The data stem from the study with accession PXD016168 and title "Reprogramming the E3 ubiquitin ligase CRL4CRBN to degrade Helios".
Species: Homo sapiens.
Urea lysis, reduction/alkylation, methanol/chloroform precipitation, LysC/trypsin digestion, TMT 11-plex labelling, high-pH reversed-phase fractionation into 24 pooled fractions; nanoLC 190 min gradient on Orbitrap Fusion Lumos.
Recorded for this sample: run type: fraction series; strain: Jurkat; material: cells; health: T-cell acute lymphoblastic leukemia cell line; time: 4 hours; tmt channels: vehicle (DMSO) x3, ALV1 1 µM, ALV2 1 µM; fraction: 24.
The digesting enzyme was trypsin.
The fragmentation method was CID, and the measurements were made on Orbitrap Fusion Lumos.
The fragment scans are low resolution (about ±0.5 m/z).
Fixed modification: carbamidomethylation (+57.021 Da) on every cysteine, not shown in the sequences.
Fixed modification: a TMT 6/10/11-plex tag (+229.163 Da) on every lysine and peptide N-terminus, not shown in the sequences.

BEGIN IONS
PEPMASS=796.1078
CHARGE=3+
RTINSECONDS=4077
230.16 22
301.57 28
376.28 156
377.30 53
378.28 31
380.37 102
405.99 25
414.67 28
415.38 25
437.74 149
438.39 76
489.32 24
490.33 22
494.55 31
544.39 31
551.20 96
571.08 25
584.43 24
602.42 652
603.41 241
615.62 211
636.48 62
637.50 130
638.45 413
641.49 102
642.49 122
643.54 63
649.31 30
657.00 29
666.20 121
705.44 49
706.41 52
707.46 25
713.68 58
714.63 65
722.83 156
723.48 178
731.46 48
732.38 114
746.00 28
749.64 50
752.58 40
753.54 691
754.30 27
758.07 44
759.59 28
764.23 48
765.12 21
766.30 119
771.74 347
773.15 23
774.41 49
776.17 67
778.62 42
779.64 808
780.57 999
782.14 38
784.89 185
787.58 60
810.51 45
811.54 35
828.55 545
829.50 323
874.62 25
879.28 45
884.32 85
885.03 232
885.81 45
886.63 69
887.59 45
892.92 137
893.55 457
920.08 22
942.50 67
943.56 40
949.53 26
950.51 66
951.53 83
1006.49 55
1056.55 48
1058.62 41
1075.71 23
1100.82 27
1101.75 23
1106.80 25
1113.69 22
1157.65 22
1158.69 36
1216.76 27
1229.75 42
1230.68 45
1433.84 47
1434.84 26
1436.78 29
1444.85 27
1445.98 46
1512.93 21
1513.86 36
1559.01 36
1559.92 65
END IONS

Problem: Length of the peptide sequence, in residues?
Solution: Length: 15 residues.

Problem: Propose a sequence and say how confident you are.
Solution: KGDDLLETNNPEPEK, high

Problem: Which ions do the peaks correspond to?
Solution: 376.28 [y1], 377.30 [y1 isotope], 380.37 [b3++], 437.74 [b4++], 551.20 [b6++], 584.43 [y3-H2O], 602.42 [y3], 603.41 [y3 isotope], 615.62 [b7++], 666.20 [b8++], 722.83 [b9++], 759.59 [b3], 779.64 [b10++], 810.51 [y5-H2O], 828.55 [y5], 829.50 [y5 isotope], 874.62 [b4], 892.92 [b12++], 942.50 [y6], 943.56 [y6 isotope], 1056.55 [y7], 1100.82 [b6], 1101.75 [b6 isotope], 1157.65 [y8], 1229.75 [b7], 1444.85 [b9], 1512.93 [y11], 1559.01 [b10]

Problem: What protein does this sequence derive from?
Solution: Trimethylguanosine synthase (TGS1, Q96RS0), residues 558 to 572.